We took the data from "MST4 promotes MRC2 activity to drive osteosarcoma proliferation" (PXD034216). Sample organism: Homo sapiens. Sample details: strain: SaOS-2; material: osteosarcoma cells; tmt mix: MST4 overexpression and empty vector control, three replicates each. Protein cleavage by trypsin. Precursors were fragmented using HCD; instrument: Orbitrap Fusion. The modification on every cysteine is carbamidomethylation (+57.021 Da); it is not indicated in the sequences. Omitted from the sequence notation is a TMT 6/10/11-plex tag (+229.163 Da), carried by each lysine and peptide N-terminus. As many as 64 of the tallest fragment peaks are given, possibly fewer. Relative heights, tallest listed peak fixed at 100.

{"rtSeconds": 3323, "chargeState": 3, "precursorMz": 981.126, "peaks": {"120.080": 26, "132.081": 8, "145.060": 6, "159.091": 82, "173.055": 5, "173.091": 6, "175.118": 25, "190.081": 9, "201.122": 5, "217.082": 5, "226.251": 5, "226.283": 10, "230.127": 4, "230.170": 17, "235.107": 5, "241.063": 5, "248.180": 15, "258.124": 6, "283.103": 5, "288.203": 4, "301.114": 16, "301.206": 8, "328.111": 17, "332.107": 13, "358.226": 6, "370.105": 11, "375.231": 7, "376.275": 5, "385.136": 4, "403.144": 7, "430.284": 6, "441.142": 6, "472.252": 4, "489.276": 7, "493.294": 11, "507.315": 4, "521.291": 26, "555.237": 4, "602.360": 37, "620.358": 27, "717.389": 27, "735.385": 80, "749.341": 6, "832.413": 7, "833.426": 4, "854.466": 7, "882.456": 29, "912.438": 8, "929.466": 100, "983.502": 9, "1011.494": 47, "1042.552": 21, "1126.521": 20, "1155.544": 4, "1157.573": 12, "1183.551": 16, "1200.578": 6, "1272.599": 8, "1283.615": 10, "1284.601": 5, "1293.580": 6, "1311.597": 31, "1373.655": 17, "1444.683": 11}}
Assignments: y1 (175.118); y2 (288.203); y3 (375.231); y4 (489.276); y5 (602.360); y6 (717.389); y7 (832.413); y8 (929.466); y9 (1042.552); y10 (1157.573); y11 (1272.599); y12 (1373.655); y13 (1444.683); b1 (301.206); b2 (358.226); b3 (521.291); b4 (620.358); b5 (735.385); b6 (882.456); b7 (1011.494); b8 (1126.521); b9 (1183.551); b10 (1311.597); y4-NH3 (472.252); y8-NH3 (912.438); b10-H2O (1293.580); a3 (493.294); a7 (983.502); a9 (1155.544); internal N(deam)G-CO (145.060); internal N(deam)G (173.055); internal AT (173.091); internal SI (201.122); internal TD (217.082); internal WA-CO (230.127); internal WA (258.124); internal N(deam)GQ (301.114); internal PDD (328.111); internal TDD (332.107); internal ATDD (403.144); internal PDDLN (555.237); immonium F (120.080); immonium W (159.091); cleaved tag (230.170)
Interpretation: AGYVDFEN(deam)GQWATDDIPDDLNSIR
Reliability: 0.99
Intensity explained: 86%
Protein match: Double-stranded RNA-specific adenosine deaminase (ADAR, P55265)
Stretches of unproven order: none